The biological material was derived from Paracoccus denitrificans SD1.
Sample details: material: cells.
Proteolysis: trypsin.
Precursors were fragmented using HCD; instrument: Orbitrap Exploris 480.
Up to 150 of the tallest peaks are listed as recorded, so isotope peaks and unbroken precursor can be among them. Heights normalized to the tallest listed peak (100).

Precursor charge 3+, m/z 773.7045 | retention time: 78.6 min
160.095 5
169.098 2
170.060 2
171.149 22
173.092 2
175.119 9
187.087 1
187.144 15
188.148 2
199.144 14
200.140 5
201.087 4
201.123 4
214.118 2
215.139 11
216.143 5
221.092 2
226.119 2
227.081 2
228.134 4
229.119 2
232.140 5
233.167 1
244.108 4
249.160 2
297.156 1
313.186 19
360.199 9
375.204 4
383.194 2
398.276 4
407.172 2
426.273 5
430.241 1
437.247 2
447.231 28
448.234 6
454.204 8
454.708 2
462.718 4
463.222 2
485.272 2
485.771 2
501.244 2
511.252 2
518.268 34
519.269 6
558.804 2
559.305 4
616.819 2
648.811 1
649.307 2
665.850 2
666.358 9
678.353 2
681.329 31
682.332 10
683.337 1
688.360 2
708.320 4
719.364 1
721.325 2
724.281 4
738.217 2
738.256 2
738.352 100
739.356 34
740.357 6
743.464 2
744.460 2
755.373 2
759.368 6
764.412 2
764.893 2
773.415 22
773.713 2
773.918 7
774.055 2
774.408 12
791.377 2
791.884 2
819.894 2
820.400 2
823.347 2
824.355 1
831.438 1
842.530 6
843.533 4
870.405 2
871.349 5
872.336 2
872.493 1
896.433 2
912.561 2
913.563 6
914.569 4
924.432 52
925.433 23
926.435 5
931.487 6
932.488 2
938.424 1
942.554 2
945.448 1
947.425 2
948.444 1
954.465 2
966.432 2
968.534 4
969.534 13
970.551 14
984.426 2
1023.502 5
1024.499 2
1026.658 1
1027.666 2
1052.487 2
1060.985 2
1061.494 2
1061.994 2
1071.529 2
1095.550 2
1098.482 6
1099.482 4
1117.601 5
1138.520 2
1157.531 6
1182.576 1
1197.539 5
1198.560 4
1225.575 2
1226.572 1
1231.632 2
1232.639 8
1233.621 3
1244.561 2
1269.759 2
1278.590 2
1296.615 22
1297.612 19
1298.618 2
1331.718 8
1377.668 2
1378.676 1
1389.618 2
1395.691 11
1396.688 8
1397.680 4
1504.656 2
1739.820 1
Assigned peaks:
171.149  a2
175.119  y1
199.144  b2
200.140  internal-NL-CO
214.118  internal-VN
221.092  internal-GY
228.134  internal-NL
232.140  y2
244.108  internal-WG
313.186  b3
360.199  y3
398.276  a4
407.172  internal-WGY
426.273  b4
447.231  y4
448.234  y4 13C
454.204  y8-NH3++
454.708  y8-NH3++ 13C
462.718  y8++
463.222  y8++ 13C
501.244  y5-NH3
518.268  y5
519.269  y5 13C
648.811  b11++
681.329  y6
682.332  y6 13C
683.337  y6 13C2
688.360  b6
721.325  y7-NH3
738.352  y7
739.356  y7 13C
740.357  y7 13C2
791.377  b13++
791.884  b13++ 13C
819.894  b14++
820.400  b14++ 13C
924.432  y8
925.433  y8 13C
926.435  y8 13C2
931.487  b8
932.488  b8 13C
938.424  y16-H2O++
947.425  y16++
1023.502  y9
1024.499  y9 13C
1060.985  y18++
1061.494  y18++ 13C
1061.994  y18++ 13C2
1138.520  y10
1278.590  b11-H2O
1296.615  b11
1297.612  b11 13C
1298.618  b11 13C2
1377.668  b12-H2O
1378.676  b12-H2O 13C
1395.691  b12
1396.688  b12 13C
1397.680  b12 13C2
ID: VVNLFDKDYSDVWGYASQGR
Assignment confidence: 0.99
PTMs: none; Elemental formula: C105H151N27O33; Calculated monoisotopic mass: 2318.0968 Da; Precursor error: -2.2 ppm
Probable co-eluting peptide: AEAPAAPAQAAAPAPAPVADLSPDWPEGTPMK/4 at m/z 774.63, with b2 201.087, y3 375.204, b6 511.252, y7 759.368, y8 945.448, y10 1157.531, y11 1244.561, y16 1739.820